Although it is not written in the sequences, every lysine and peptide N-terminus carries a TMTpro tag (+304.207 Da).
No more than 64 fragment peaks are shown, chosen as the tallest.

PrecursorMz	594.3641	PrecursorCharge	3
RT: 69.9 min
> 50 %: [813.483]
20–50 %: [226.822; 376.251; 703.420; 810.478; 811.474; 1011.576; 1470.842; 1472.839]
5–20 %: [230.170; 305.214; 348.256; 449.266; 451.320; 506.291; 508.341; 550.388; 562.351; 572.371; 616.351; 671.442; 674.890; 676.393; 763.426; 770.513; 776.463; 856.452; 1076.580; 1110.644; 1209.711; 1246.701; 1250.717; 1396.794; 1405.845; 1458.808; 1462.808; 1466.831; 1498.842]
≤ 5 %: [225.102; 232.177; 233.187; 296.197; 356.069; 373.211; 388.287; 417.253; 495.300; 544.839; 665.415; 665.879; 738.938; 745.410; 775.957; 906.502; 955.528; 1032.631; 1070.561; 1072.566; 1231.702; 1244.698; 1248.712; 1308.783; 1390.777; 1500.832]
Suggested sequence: APVVVPAGVDVK and a sodium ion in place of a proton (+21.982 Da), position not fixed by the fragments
How sure: 90%
Measured neutral mass: 1780.070 Da
Ions assigned: y1 = 451.320; y2 = 550.388; y7 = 1011.576; y7++ = 506.291; y8 = 1110.644; y9 = 1209.711; y10 = 1308.783; y11 = 1405.845; y11++ = 703.420; b1 = 376.251; b3 = 572.371; b4 = 671.442; b5 = 770.513; b10 = 1231.702; a1 = 348.256; int(PVV) = 296.197; cleaved tag = 305.214

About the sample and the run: Proteins were proteolysed with trypsin. The data come from Orbitrap Fusion Lumos.